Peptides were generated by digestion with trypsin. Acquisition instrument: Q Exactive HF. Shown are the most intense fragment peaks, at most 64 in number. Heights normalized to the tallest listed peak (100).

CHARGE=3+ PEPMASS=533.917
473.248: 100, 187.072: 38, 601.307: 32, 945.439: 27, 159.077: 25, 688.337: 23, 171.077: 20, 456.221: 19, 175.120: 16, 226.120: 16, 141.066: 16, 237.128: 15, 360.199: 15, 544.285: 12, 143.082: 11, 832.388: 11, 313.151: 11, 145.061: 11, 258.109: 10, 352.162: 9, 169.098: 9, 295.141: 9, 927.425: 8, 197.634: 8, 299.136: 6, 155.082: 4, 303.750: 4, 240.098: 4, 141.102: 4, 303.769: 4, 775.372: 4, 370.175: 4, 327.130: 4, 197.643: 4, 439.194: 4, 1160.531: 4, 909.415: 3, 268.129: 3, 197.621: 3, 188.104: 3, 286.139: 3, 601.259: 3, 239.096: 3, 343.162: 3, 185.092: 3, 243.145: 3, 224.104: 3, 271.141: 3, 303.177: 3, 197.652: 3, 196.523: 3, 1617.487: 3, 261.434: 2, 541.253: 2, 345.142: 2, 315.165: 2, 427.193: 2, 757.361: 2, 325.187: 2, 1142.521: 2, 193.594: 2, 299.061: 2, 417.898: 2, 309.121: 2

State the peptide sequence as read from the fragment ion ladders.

Converting the precursor at m/z 533.917 (3+) to neutral mass gives 1598.729 Da.

y ladder as read from the C-terminus, with water plus a proton (19.018) as the base:
y1 175.120: +156.102 = R
y2 303.177: +128.057 = Q
y3 360.199: +57.022 = G
y4 473.248: +113.049 = P(+15.99)
y5 544.285: +71.037 = A
y6 601.307: +57.022 = G
y7 688.337: +87.030 = S
y8 775.372: +87.035 = S
y9 832.388: +57.016 = G
y10 945.439: +113.051 = P(+15.99)
y? 1160.531: +215.092 = tentatively N + T, or Q + S, order unknown
Intact peptide (MH+) less the final y ion: 439.21 = a gap, left open

From the N-terminus, the b series, with one proton (1.007) as its origin:
b? 187.072: +186.065 = tentatively W, or A + D, or E + G, order unknown
b? 286.139: +99.067 = V
b? 343.162: +57.023 = G

The complement of y 1160.531 lies 97.05 from b 343.162: P

These singly charged ions give only part of the sequence: <186.065>VGP<215.092>P(+15.99)GSSGAP(+15.99)GQR.

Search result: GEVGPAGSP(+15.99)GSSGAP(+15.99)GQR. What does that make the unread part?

186.065 Da is GE, whose residues add up to 186.064.
215.092 Da is AGS, whose residues add up to 215.091.
Whole peptide: calculated 1598.728 Da, measured 1598.729.

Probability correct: 0.90
Fragment ions:
int(PA-CO) 141.102
int(P(+15.99)G-CO) 143.082
int(GS) 145.061
int(GP) 155.082
a2 159.077
int(PA) 169.098
int(P(+15.99)G) 171.077
y1 175.120
int(AP(+15.99)) 185.092
b2 187.072
int(GPA) 226.120
y4^2+ 237.128
int(GSP(+15.99)-H2O) 240.098
int(GSP(+15.99)) 258.109
b3-H2O 268.129
b3 286.139
int(P(+15.99)GQ) 299.136
y2 303.177
int(PAGS) 313.151
a4 315.165
int(VGPA) 325.187
b4 343.162
int(SP(+15.99)GS) 345.142
y3 360.199
int(AP(+15.99)GQ) 370.175
y4-NH3 456.221
y4 473.248
y5 544.285
y6 601.307
y7 688.337
y8-H2O 757.361
y8 775.372
y9 832.388
y10-H2O 927.425
y10 945.439
y13-H2O 1142.521
y13 1160.531